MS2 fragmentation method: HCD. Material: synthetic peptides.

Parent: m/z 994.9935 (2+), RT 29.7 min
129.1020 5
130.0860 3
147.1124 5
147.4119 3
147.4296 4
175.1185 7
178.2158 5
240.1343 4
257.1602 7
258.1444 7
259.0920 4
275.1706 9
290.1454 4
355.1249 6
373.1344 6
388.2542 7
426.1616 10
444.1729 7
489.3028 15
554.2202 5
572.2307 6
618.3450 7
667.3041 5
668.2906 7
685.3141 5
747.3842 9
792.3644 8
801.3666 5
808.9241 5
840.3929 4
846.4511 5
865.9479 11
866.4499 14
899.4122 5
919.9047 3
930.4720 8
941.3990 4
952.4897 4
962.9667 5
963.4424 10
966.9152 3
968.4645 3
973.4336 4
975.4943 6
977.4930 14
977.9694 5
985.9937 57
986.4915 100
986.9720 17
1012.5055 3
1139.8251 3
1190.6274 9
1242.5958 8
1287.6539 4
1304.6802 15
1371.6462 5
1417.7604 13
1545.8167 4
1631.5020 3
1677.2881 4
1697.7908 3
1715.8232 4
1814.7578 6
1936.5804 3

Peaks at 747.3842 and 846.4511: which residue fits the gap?
The spacing of 99.0669 matches valine (V), whose residue mass is 99.0684.

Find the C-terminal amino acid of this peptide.
It is lysine (K).

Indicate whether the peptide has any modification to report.
No modifications to list.

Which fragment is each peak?
y1-18 = 129.1020, y1-17 = 130.0860, y1 = 147.1124, y2-18 = 257.1602, y2-17 = 258.1444, b2 = 259.0920, y2 = 275.1706, b3-18 = 355.1249, b3 = 373.1344, y3 = 388.2542, b4-18 = 426.1616, b4 = 444.1729, y4 = 489.3028, b5-18 = 554.2202, b5 = 572.2307, y5 = 618.3450, b6-18 = 667.3041, b6-17 = 668.2906, b6 = 685.3141, y6 = 747.3842, b14-18^2 = 792.3644, b14^2 = 801.3666, y14^2 = 808.9241, y7 = 846.4511, y15^2 = 865.9479, y15^2 13C = 866.4499, y16^2 = 930.4720, y8 = 975.4943, precursor-18^2 = 985.9937, precursor-18^2 13C = 986.4915, y10 = 1190.6274, b11 = 1242.5958, y11-17 = 1287.6539, y11 = 1304.6802, b12 = 1371.6462, y12 = 1417.7604, y13 = 1545.8167, b15-17 = 1697.7908

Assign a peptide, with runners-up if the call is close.
EENAQLNSKEVEETLQK (prob. 0.99)